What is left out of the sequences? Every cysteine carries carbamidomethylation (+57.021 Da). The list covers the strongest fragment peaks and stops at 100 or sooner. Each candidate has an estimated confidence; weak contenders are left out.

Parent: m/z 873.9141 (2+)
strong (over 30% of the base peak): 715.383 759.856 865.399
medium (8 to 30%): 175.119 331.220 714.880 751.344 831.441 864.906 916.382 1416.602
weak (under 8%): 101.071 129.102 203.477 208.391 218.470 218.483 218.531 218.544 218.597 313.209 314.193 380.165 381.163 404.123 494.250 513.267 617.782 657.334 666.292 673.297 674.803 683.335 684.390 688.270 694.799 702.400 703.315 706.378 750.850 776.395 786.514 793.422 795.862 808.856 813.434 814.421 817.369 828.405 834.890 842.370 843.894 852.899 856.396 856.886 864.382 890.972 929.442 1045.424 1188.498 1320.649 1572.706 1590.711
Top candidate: IDLGNCQDEKQDRR, almost certain, 99%
Modifications: only the fixed ones
Theoretical neutral mass: 1745.8115 Da
Share of listed intensity explained: 72%
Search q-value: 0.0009
Source protein: LIM and calponin homology domains-containing protein 1 (LIMCH1, Q9UPQ0)
Protein positions: 858-871
Species: Homo sapiens
Measured neutral mass: 1745.814 Da
Annotated peaks: 175.12 y_1 +R, 331.22 y_2 +R, 702.40 y_5 +KQD, 831.44 y_6 +E, 617.78 y_9^2 +CQD, 674.80 y_10^2 +N, 703.32 y_11^2 +G, 759.86 y_12^2 +L, 817.37 y_13^2 +D, 513.27 b_5, 673.30 b_6 +C, 916.38 b_8 +QD, 1045.42 b_9 +E, 1416.60 b_12 +KQD, 1572.71 b_13 +R, 313.21 y_2-H2O, 314.19 y_2-NH3, 684.39 y_5-H2O, 813.43 y_6-H2O, 814.42 y_6-NH3, 929.44 y_7-NH3, 666.29 y_10-NH3^2, 694.80 y_11-NH3^2, 750.85 y_12-H2O^2, 751.34 y_12-NH3^2, 808.86 y_13-NH3^2, 864.91 precursor-H2O^2, 865.40 precursor-NH3^2, 404.12 internal-CQD, 101.07 immonium Q

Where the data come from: Source species: Homo sapiens. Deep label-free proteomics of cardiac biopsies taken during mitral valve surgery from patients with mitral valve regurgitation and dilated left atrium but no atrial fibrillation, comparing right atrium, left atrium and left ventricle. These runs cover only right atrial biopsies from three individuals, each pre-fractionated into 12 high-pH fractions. Experimental condition: material: right atrium biopsy; clinical group: mitral valve regurgitation; fraction: 1. Peptides were generated by digestion with trypsin. The mass spectrometer used was Q Exactive, with HCD as the fragmentation method.